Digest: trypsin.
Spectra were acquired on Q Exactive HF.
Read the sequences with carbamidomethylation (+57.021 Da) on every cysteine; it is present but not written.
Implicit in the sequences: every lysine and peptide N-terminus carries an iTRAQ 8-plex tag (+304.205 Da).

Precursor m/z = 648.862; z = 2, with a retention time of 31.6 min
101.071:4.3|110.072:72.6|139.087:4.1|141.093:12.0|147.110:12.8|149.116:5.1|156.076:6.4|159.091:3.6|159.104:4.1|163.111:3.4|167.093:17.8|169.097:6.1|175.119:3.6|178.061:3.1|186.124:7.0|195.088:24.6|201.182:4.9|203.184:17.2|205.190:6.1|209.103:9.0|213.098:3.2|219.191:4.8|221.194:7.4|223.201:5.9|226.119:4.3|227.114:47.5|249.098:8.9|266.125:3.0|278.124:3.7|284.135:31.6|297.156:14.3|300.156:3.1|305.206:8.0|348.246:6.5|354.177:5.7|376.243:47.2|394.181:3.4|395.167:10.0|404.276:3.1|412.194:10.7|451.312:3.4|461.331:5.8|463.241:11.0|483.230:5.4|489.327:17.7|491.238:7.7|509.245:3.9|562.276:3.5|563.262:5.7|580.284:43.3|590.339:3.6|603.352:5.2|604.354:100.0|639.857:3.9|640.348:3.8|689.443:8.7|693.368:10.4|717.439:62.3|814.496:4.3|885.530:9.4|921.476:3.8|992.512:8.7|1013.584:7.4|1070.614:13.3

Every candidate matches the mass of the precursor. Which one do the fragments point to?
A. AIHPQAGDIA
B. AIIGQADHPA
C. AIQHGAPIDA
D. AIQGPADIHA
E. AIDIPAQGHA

It is E, AIDIPAQGHA.

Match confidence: almost certain
Fragment assignments:
227.114	y2 +HA
284.135	y3 +G
412.194	y4 +Q
483.230	y5 +A
580.284	y6 +P
693.368	y7 +I
921.476	y9 +ID
376.243	b1 +A
489.327	b2 +I
604.354	b3 +D
717.439	b4 +I
814.496	b5 +P
885.530	b6 +A
1013.584	b7 +Q
1070.614	b8 +G
209.103	y2-H2O
266.125	y3-H2O
394.181	y4-H2O
395.167	y4-NH3
563.262	y6-NH3
461.331	a2
689.443	a4
639.857	p-H2O 2+
640.348	p-NH3 2+
167.093	int(GH-CO)
169.097	int(PA)
195.088	int(GH)
297.156	int(PAQ)
354.177	int(PAQG)
491.238	int(PAQGH)
101.071	Q immonium
110.072	H immonium